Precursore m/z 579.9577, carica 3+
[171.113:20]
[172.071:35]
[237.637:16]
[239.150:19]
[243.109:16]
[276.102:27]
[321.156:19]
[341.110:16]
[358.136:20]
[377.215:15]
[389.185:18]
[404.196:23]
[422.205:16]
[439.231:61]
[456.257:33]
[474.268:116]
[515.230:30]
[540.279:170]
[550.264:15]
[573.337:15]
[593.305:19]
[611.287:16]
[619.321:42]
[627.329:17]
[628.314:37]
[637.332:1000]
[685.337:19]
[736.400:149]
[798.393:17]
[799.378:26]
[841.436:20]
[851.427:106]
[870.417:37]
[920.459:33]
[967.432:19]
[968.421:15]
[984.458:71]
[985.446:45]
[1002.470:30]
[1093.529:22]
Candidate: QKM[Oxidation]QLGNADVPTTRY
ID confidence: 99%
PTMs: oxidation on M3; Chemical formula: C73H120N22O25S; Share of listed intensity explained: 87%; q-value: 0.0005; Protein: Complex I-B14.7 (nduf-11, Q17512); Species: Caenorhabditis elegans; Measured neutral mass: 1736.851 Da; Stretches of unproven order: Q1-M3, Q4-L5, G6-A8, T13-Y15
Assigned peaks: {"171.11": "int. LG", "172.07": "int. GN", "239.15": "b2-H2O", "243.11": "int. GNA", "276.10": "int. M[Oxidation]Q", "321.16": "y2-NH3", "358.14": "int. GNAD", "389.19": "int. M[Oxidation]QL", "404.20": "b3", "422.21": "y3-NH3", "439.23": "y3", "456.26": "int. PTTR", "515.23": "b4-NH3", "540.28": "y4", "619.32": "y5-H2O", "627.33": "b5-H2O", "628.31": "b5-NH3", "637.33": "y5", "685.34": "b6-NH3", "736.40": "y6", "798.39": "b7-H2O", "799.38": "b7-NH3", "851.43": "y7", "870.42": "b8-NH3", "984.46": "b9-H2O", "985.45": "b9-NH3", "1002.47": "b9", "1093.53": "y10"}

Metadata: The sample comes from Caenorhabditis elegans. Recorded for this sample: strain: syp-4::ha(ie29); gfp::cosa-1(meIs8); genotype: HA-tagged SYP-4, GFP-tagged COSA-1; material: meiotic nuclei from germline; time: young adult (48 hours after L1); medium: peptone-enriched nematode growth medium with E. coli OP50; treatment: bait: anti-HA antibody (SYP-4::HA); extract: anti-HA immunoprecipitation, in-gel digestion. Proteins were digested with chymotrypsin.